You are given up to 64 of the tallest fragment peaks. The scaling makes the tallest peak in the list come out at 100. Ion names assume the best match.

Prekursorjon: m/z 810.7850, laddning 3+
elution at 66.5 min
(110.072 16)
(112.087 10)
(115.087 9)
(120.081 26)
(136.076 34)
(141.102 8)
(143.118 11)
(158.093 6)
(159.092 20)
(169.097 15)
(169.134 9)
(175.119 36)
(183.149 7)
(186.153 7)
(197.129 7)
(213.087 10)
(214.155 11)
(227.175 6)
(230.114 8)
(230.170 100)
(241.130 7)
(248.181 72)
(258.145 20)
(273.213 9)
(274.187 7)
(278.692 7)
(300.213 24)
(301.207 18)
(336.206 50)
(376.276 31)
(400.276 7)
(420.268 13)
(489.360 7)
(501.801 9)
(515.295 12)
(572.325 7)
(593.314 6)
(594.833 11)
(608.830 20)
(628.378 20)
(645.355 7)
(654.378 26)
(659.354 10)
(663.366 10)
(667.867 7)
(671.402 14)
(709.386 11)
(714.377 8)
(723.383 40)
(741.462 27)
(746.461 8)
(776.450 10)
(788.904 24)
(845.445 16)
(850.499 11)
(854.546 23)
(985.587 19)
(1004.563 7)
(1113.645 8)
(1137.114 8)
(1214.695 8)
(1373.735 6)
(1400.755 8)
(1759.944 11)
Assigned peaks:
- y3, 258.145
- y5, 515.295
- y6, 628.378
- y7, 741.462
- y8, 854.546
- y9, 985.587
- y10, 1113.645
- y11, 1214.695
- y13, 1400.755
- y16, 1759.944
- b1, 301.207
- b2, 400.276
- b3(2+), 278.692
- b4, 671.402
- b4(2+), 336.206
- b9(2+), 608.830
- b10(2+), 659.354
- b11(2+), 723.383
- b12(2+), 788.904
- b13(2+), 845.445
- y12-H2O(2+), 663.366
- b4-NH3, 654.378
- b6-NH3, 850.499
- b11-H2O(2+), 714.377
- a1, 273.213
- internal PA-CO, 141.102
- internal PA, 169.097
- internal PV-CO, 169.134
- internal PV, 197.129
- internal DP, 213.087
- internal LL, 227.175
- internal TQ, 230.114
- Imm-R-NH3, 112.087
- Imm-Y, 136.076
- cleaved tag, 230.170
Match: [+229.1629]-AVRDPVYGETQMLLLTRPAA [0.99]
Calculated monoisotopic mass: 2429.3304 Da
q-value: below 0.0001
Precursor neutral mass: 2429.333 Da
Order not fixed by the main ion series: P5-Y7, G8-E9, T16-R17, P18-A20

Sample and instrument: The sample under study is from Synechococcus elongatus PCC 7942 = FACHB-805. Proteomic analysis of a Synechococcus elongatus PCC 7942 strain engineered for inducible sucrose secretion, to see how sucrose export changes the proteome. Samples were TMT-labelled and pooled, so the single run holds several conditions mixed together. Sample conditions: strain: PCC 7942. Digestion: trypsin. The mass spectrometer was Q Exactive HF.